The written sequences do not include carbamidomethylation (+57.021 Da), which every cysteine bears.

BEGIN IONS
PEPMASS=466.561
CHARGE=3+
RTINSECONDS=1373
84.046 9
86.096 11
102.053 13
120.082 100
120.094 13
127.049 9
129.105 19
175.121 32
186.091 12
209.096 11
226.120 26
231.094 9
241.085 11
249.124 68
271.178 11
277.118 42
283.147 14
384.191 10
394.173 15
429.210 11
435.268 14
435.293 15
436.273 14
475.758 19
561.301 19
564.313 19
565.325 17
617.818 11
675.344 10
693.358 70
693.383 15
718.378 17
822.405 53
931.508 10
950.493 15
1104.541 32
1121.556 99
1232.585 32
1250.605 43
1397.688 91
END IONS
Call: FEGNKEEEFIR
Conf.: 99%
Mods: none | Formula: C62H92N16O21 | Theoretical neutral mass: 1396.6623 Da | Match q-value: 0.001 | Order taken from the database: G3-N4, F9-I10
Peak identities:
mz,ion
84.05,immonium E-H2O
86.10,immonium L/I
102.05,immonium E
120.08,immonium F
175.12,y1
249.12,a2
271.18,y2-NH3
277.12,b2
429.21,EGNK internal
435.27,y3
475.76,y7 2+
564.31,y4
675.34,y5-H2O
693.36,y5
822.41,y6
950.49,y7
1104.54,y9-NH3
1121.56,y9
1232.59,y10-H2O
1250.61,y10
1397.69,parent

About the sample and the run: Sample origin: Schistosoma haematobium. Adult/egg ES from 72 h serum-free Basch culture, tegument by freeze/thaw/vortex, SEA by urea/SDS lysis; OFFGEL fractionation (24 fractions) or in-solution trypsin digest; C18 nanoLC, TripleTOF 5600 DDA (IDA, top 20). Recorded for this sample: run type: fraction series; strain: Egyptian strain; extract: OFFGEL fraction, trypsin digest; fraction: 6. Enzyme: trypsin. Analysis was carried out on TripleTOF 5600.